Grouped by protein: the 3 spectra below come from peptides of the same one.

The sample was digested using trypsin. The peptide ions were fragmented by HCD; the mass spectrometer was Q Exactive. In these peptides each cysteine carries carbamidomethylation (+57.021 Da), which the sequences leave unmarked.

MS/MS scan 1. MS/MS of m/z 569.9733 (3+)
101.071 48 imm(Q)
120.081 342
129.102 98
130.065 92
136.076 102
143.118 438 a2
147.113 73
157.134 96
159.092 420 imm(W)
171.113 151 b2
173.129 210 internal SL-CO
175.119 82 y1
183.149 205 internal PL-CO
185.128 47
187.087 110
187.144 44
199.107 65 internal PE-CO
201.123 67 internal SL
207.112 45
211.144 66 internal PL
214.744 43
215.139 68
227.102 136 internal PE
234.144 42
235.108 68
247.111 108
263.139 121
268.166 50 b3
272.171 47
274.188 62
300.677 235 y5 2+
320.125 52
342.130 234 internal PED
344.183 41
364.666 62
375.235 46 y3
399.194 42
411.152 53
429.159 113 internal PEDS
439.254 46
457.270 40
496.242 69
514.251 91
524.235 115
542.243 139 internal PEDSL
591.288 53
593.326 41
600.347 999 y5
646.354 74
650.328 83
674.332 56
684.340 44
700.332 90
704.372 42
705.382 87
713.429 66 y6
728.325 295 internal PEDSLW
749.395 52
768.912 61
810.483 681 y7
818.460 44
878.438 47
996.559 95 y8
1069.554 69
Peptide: AVPEDSLWPLPQSIR - almost certain

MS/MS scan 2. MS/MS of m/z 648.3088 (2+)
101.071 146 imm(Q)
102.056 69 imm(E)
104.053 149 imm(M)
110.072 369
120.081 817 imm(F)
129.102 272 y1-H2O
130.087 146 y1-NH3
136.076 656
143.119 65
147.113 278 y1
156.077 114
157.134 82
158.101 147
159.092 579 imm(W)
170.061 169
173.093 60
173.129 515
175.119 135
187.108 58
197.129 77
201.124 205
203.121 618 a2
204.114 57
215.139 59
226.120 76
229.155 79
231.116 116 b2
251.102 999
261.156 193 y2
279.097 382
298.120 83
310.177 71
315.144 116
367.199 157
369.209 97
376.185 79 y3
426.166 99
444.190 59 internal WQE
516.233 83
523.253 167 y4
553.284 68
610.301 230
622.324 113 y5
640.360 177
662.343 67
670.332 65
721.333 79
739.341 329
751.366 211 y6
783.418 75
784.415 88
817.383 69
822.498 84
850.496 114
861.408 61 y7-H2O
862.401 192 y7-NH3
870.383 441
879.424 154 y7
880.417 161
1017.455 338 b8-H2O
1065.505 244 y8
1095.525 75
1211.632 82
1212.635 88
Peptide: MVWQEVFDNK - almost certain

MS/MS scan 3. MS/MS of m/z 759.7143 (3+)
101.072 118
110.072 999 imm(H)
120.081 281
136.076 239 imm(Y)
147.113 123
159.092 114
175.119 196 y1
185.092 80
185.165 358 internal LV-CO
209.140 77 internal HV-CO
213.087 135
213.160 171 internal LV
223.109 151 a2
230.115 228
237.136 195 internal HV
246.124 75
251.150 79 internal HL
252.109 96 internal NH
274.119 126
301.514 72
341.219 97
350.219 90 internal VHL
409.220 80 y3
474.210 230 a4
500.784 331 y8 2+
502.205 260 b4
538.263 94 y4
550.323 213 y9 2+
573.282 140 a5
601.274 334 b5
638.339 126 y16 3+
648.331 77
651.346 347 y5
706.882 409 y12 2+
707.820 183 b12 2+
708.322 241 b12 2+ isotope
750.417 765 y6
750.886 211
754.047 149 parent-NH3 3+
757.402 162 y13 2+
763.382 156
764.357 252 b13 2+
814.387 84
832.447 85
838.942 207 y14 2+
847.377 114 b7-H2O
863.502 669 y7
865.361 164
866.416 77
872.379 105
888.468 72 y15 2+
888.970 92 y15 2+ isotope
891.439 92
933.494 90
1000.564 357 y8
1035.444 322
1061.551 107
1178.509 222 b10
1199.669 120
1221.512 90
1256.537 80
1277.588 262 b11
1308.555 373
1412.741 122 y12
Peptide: SYNHVYTPTDVHLVIEYAR - almost certain

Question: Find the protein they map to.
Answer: Beta-hexosaminidase (HEXB, F1NTQ2, Gallus gallus).

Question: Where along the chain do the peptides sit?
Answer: AVPEDSLWPLPQSIR (48-62), SYNHVYTPTDVHLVIEYAR (261-279), MVWQEVFDNK (403-412).

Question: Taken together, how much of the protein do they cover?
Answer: That is 44 of 558 residues, so 8%.